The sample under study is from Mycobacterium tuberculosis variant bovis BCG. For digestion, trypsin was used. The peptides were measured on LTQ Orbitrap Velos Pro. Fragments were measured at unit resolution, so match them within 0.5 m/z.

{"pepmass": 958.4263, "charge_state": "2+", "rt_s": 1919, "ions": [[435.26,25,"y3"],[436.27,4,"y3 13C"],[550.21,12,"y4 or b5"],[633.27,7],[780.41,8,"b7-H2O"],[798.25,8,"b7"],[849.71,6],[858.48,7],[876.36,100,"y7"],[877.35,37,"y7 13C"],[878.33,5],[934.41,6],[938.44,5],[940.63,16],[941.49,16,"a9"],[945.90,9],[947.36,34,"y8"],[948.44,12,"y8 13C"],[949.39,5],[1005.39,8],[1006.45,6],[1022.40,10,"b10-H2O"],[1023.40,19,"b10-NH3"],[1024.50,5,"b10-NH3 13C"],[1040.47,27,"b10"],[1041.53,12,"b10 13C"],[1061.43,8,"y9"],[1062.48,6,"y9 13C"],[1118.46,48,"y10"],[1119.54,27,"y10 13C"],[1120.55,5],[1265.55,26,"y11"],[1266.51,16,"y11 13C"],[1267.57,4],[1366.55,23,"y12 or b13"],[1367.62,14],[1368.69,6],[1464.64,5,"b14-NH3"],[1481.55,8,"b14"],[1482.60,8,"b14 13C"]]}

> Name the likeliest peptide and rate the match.
ISSDFTFGNAPNDDPYR, 0.99